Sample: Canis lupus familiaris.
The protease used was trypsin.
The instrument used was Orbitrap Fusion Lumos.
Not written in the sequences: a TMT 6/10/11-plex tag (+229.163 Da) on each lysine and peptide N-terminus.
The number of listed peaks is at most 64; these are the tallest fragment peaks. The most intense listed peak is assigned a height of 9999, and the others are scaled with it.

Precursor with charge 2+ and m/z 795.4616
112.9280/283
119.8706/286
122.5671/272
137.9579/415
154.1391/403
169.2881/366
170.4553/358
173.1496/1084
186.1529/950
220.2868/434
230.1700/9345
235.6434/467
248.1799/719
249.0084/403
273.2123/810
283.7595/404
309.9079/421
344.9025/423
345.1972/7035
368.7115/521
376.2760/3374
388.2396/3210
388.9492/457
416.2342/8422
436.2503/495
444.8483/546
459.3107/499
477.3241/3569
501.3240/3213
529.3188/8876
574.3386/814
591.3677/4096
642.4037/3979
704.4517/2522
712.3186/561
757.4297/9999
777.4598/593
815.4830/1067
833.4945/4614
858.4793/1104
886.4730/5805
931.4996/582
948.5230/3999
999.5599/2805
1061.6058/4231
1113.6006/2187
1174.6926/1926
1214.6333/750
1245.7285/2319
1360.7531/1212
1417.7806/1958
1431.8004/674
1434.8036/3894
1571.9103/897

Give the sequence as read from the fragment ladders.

At charge 2+, a precursor m/z of 795.4616 gives a neutral mass of 1588.909 Da.

y series | from C-terminus | start H2O + H+ (19.018):
y1 376.2760: +357.2582 = K(+229.16)
y2 477.3241: +101.0481 = T
y3 591.3677: +114.0436 = N
y4 704.4517: +113.0840 = L/I
y5 833.4945: +129.0428 = E
y6 948.5230: +115.0285 = D
y7 1061.6058: +113.0828 = L/I
y8 1174.6926: +113.0868 = L/I
y9 1245.7285: +71.0359 = A
MH+ exceeds the last y ion by 344.19, corresponding to D with the terminal +229.16

For the b series, read from the N-terminus and start from a proton (1.007):
b1 345.1972: +344.1899 = D with the terminal +229.16
b2 416.2342: +71.0370 = A
b3 529.3188: +113.0846 = L/I
b4 642.4037: +113.0849 = L/I
b5 757.4297: +115.0260 = D
b6 886.4730: +129.0433 = E
b7 999.5599: +113.0869 = L/I
b8 1113.6006: +114.0407 = N
From the last b ion to the whole peptide (MH+ - H2O): 458.30 = perhaps K(+229.16) + T (order unknown)

The matching sequence is DAIIDELNTK, which has a calculated mass of 1588.908 Da. Caveat: nothing in these steps tells L from I.

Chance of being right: 0.99
Assigned peaks: y1 +K = 376.2760, y2 +T = 477.3241, y3 +N = 591.3677, y4 +L = 704.4517, y5 +E = 833.4945, y6 +D = 948.5230, y7 +I = 1061.6058, y8 +I = 1174.6926, y9 +A = 1245.7285, b1 +D = 345.1972, b2 +A = 416.2342, b3 +I = 529.3188, b4 +I = 642.4037, b5 +D = 757.4297, b6 +E = 886.4730, b7 +L = 999.5599, b8 +N = 1113.6006, y2-H2O = 459.3107, y3-NH3 = 574.3386, y5-H2O = 815.4830, y6-NH3 = 931.4996, a2 = 388.2396, a3 = 501.3240, a6 = 858.4793, tag ion = 230.1700